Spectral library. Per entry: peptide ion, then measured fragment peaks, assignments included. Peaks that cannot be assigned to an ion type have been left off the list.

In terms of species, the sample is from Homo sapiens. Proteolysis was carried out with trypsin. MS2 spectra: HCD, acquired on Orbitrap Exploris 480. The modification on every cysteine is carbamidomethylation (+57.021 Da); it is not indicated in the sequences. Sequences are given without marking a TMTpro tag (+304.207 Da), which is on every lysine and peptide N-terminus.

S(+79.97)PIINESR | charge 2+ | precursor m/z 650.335
(940.54,5.5) (b6-H3PO4)
(828.46,81.5) (y7)
(811.43,5.4) (y7-NH3)
(810.45,3.4) (y7-H2O)
(731.41,4.9) (y6)
(697.46,6.1) (b4-H3PO4)
(682.35,6.7) (b3)
(654.36,5.6) (a3)
(618.32,13.3) (y5)
(601.35,100.0) (precursor-H3PO4++)
(600.31,4.4) (y5-H2O)
(584.37,13.1) (b3-H3PO4)
(567.31,5.4) (int PIINE)
(505.23,10.5) (y4)
(488.21,7.9) (y4-NH3)
(357.18,2.9) (int INE)
(305.21,16.3) (cleaved tag)
(262.15,40.3) (y2)
(245.12,5.8) (y2-NH3)
(175.12,21.0) (y1)
(158.09,5.8) (y1-NH3)
(112.09,7.9) (Imm-R-NH3)
Posterior probability: 99%

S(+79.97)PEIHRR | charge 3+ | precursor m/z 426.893
(807.45,4.0) (y6)
(790.43,7.2) (y6-NH3)
(713.42,5.0) (b4-H3PO4)
(698.31,3.2) (b3)
(693.38,22.0) (y5-NH3)
(633.35,5.3) (int PEIHR)
(600.33,34.8) (b3-H3PO4)
(581.36,8.7) (y4)
(564.34,26.0) (y4-NH3)
(536.29,3.3) (int EIHR)
(468.28,10.6) (y3)
(451.25,35.9) (y3-NH3)
(404.23,54.7) (y6++)
(395.72,15.4) (y6-NH3++)
(395.23,5.3) (y6-H2O++)
(394.23,100.0) (precursor-H3PO4+++)
(346.70,3.2) (y5-H2O++)
(331.22,3.3) (y2)
(314.19,7.0) (y2-NH3)
(305.21,7.5) (cleaved tag)
(294.17,4.5) (int HR)
(291.19,33.7) (y4++)
(282.67,4.8) (y4-NH3++)
(234.64,13.2) (y3++)
(227.10,9.8) (int PE)
(226.13,11.8) (y3-NH3++)
(199.11,7.0) (int PE-CO)
(175.12,73.6) (y1)
(158.09,4.2) (y1-NH3)
(157.11,6.5) (y1-H2O)
(112.09,22.3) (Imm-R-NH3)
(110.07,24.8) (Imm-H)
Posterior probability: 99%